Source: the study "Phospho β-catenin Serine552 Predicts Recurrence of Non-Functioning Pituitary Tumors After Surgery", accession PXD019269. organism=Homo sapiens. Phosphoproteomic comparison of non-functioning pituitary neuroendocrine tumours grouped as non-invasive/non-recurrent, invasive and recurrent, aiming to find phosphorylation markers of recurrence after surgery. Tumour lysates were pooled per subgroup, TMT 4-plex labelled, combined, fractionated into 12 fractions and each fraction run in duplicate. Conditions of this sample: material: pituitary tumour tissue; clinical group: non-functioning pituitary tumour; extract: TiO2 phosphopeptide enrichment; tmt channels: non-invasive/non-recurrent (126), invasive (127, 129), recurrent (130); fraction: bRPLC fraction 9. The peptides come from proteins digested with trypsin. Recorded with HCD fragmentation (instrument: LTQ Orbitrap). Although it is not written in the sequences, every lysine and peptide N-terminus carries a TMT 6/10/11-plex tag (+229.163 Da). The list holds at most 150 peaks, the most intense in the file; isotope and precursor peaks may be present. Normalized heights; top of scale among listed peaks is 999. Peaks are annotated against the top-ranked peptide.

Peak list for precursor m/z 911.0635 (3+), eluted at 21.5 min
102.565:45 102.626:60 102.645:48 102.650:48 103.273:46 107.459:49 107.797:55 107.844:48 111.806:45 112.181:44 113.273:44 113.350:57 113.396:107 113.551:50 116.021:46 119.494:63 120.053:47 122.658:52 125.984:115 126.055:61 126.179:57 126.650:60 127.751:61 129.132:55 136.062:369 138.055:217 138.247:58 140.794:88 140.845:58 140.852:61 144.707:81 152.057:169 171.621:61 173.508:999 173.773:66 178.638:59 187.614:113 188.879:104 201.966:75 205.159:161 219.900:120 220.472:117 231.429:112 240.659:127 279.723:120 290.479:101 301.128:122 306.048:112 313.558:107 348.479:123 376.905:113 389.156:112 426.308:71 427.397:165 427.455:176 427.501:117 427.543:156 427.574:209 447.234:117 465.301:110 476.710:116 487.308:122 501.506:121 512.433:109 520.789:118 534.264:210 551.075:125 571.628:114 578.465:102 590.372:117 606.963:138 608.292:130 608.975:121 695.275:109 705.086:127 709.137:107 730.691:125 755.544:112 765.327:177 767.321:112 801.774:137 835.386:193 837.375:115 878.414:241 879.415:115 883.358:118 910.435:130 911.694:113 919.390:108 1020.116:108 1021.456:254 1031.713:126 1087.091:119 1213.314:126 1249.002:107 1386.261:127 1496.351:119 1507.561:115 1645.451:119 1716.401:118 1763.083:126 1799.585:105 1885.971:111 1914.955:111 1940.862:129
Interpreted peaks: 129.132 [reporter]; 447.234 [y4]; 534.264 [y5]; 765.327 [b5]; 835.386 [y8]; 878.414 [b6]; 879.415 [b6 iso1]; 1021.456 [y10]
Possible sequences:
  GTM(+15.99)DDISQEEGSSQGEDSVSGSQR | 90%
Mods: oxidation on M3 | Formula: C102[13C]4H172N31[15N]O50S | Calculated mass: 2730.1725 Da | Mass error: -1.4 ppm | Intensity explained: 11% | Backbone bonds with an ion: 6 of 23 | Source protein: Structural maintenance of chromosomes protein 1A (SMC1A, Q14683) | Protein positions: 945-968 | Taxon: Homo sapiens | Observed mass: 2730.169 Da